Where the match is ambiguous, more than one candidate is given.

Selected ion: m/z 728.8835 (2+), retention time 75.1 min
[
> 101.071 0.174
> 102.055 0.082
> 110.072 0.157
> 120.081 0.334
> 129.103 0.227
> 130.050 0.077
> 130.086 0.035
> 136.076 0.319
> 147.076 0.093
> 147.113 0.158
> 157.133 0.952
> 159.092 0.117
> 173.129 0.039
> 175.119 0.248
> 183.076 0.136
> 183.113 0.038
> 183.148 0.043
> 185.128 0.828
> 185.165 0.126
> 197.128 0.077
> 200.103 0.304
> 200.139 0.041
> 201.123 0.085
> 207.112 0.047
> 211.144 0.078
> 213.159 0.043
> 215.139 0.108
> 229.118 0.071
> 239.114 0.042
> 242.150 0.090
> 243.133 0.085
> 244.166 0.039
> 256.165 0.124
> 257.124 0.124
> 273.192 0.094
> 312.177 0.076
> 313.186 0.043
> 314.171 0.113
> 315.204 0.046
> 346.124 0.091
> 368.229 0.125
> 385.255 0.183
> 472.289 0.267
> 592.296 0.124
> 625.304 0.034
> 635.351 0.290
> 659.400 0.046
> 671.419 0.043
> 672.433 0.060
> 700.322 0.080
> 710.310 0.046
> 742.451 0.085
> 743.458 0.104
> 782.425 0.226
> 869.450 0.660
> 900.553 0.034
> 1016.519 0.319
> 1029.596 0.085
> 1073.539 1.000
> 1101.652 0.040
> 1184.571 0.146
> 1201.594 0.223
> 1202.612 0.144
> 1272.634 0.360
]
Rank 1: AIAQGFSFYSPIR
Chance of being right: 99%
PTMs: none
Theoretical neutral mass: 1455.7510 Da
Error: +1.0 ppm
Cleavages seen: 10 of 12
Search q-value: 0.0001
Matched peaks: 1073.539 y9, 157.133 a2, 185.128 b2, 869.450 y7, 1272.634 y11, 120.081 imm. F, 136.076 imm. Y, 1016.519 y8, 200.103 internal AQ, 635.351 y5, 472.289 y4, 175.119 y1, 782.425 y6, 1201.594 y10, 385.255 y3, 101.071 imm. Q, 1184.571 y10-NH3, 368.229 y3-NH3, 256.165 b3, 257.124 internal AQG, 592.296 y10-H2O^2, 211.144 internal PI, 183.148 internal PI-CO, 313.186 internal IAQ

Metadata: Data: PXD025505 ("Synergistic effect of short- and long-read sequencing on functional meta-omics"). Sample details: organism: human gut metagenome; material: feces; clinical group: healthy; extract: protein fraction from sequential DNA/RNA/protein extraction, in-gel tryptic digest. Cleaved with trypsin. Spectra were acquired on Q Exactive HF.